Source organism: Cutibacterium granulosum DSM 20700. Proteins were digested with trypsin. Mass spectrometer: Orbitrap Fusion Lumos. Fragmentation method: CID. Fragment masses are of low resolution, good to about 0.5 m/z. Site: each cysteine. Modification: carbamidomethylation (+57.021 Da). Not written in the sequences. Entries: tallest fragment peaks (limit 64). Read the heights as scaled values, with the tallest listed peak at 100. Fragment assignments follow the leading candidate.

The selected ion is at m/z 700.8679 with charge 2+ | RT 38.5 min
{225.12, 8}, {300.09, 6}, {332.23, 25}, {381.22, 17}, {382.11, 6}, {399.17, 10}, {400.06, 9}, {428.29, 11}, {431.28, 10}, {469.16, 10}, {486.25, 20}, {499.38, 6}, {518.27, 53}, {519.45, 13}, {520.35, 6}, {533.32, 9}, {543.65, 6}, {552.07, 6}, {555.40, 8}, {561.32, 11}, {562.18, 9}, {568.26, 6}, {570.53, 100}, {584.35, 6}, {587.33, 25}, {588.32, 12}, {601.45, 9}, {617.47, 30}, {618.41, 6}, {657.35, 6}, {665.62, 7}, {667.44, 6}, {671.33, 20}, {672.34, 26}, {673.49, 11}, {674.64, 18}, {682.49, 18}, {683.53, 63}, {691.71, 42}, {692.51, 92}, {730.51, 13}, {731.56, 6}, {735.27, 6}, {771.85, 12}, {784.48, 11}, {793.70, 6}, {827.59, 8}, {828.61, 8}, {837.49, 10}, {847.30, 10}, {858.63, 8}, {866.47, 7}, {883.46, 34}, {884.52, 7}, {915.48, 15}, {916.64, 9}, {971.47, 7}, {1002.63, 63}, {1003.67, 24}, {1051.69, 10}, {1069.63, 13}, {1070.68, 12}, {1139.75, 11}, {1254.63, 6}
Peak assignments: 332.23 y3 | 381.22 b3-H2O | 399.17 b3 | 431.28 y4 | 469.16 b4-NH3 | 486.25 b4 | 518.27 y5 | 519.45 y5 M+1 | 561.32 y11-H2O²⁺ | 570.53 y11²⁺ | 617.47 y6 | 618.41 y6 M+1 | 671.33 b6 | 691.71 precursor-H2O²⁺ | 730.51 y7 | 731.56 y7 M+1 | 784.48 b7 | 858.63 y8 | 866.47 b8-NH3 | 883.46 b8 | 884.52 b8 M+1 | 915.48 y9 | 916.64 y9 M+1 | 1002.63 y10 | 1003.67 y10 M+1 | 1069.63 b10 | 1139.75 y11 | 1254.63 b12
Rank 1: FNHSGQIVSVGQK (prob. 0.99)
Modified residues: none | Molecular formula: C61H97N19O19 | Monoisotopic mass: 1399.7208 Da | Precursor error: +0.3 ppm | Cleavages seen: 10 of 12 | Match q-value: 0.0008 | Observed mass: 1399.721 Da